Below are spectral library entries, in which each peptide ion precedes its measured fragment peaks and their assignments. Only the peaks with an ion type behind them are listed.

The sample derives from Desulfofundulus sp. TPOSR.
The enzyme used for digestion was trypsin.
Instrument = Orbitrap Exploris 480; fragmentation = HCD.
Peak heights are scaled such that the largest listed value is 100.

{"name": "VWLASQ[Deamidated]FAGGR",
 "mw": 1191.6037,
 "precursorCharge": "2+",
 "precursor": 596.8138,
 "mz": [1093.550,907.467,889.452,794.382,777.365,776.372,723.345,636.311,507.268,470.276,399.241,371.210,360.203,300.173,289.164,286.156,272.177,272.140,258.161,185.130,175.121,159.092,157.136,120.081],
 "intensity": [5,100,3,73,1,2,39,9,11,2,9,2,3,4,3,54,7,1,27,2,2,7,2,4],
 "assignment": ["y10","y9","y9-H2O","y8","y8-NH3","y8-H2O","y7","y6","y5","b4","b3","WLA internal","y4","WL internal","y3","b2","WL-CO internal","y3-NH3","a2","LA internal","y1","immonium W","LA-CO internal","immonium F"]}
Match confidence: 99%

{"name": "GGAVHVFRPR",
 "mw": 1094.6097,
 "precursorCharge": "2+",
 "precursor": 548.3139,
 "mz": [921.510,824.455,811.472,794.449,674.412,668.352,657.385,575.343,558.312,539.801,539.312,521.286,519.806,493.291,491.291,455.777,447.261,428.274,422.216,406.240,397.725,394.220,285.156,272.173,257.162,237.136,209.141,186.088,175.120,158.093,157.109,112.088,110.072],
 "intensity": [4,13,33,32,37,9,26,31,23,100,24,30,5,12,6,18,7,8,36,51,31,20,4,24,11,9,5,33,24,8,11,12,36],
 "assignment": ["b9","b8","y6","y6-NH3","y5","b7","y5-NH3","y4","y4-NH3","p-NH3^2","p-H2O^2","b6","y9^2","a6","y8^2","y7^2","y7-NH3^2","y3","b5","y6^2","y6-NH3^2","a5","b4","y2","a4","VH internal","VH-CO internal","b3","y1","a3","y1-H2O","immonium R-NH3","immonium H"]}
Match confidence: 99%